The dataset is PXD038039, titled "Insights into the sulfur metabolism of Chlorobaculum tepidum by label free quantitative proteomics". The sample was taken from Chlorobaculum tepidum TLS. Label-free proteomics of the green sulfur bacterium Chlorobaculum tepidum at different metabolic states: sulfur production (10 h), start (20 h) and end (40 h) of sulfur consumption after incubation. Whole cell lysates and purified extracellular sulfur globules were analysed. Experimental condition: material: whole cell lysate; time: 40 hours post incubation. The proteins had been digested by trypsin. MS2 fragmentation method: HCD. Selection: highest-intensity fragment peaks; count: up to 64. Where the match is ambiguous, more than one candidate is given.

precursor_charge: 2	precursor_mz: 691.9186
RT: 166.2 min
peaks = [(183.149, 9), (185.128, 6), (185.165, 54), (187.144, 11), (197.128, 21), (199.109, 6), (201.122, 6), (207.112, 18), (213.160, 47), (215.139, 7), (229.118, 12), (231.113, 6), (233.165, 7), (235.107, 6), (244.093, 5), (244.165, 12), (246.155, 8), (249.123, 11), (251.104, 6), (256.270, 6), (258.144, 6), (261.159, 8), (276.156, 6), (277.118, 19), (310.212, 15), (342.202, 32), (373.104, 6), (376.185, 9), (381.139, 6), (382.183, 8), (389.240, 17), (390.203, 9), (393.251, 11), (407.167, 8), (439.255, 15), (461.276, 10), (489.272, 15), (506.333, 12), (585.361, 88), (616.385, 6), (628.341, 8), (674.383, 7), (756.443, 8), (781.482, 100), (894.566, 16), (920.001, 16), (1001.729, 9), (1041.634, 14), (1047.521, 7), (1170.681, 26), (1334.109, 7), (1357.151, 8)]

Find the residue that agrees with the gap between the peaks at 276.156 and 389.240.
Observed difference: 113.084. Matching residue: leucine or isoleucine (L/I). Residue mass: 113.084.

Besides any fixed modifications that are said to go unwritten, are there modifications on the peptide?
No reportable modification.

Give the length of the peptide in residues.
12 residues long.

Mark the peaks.
276.156 is y2 +EK; 389.240 is y3 +I; 585.361 is y5 +PV; 781.482 is y7 +PV; 894.566 is y8 +L; 1041.634 is y9 +F; 1170.681 is y10 +E; 213.160 is b2 +LV; 342.202 is b3 +E; 489.272 is b4 +F; 258.144 is y2-H2O; 185.165 is a2; 461.276 is a4; 197.128 is int PV; 201.122 is int VE-CO; 229.118 is int VE; 233.165 is int FL-CO; 249.123 is int EF-CO; 261.159 is int FL; 277.118 is int EF; 310.212 is int LPV; 376.185 is int VEF; 390.203 is int EFL; 393.251 is int PVPV; 439.255 is int PVIE; 506.333 is int PVPVI

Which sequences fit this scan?
1) LVEFLPVPVIEK	0.99

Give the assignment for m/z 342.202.
The ion b3 accounts for m/z 342.202: the first 3 residues (LVE), charge 1+.

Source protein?
Probable glycine dehydrogenase (decarboxylating) subunit 2 (gcvPB, Q8KAN3), residues 291 to 302.

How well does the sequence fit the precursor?
The calculated m/z equals 691.9183; accordingly, the error equals +0.4 ppm.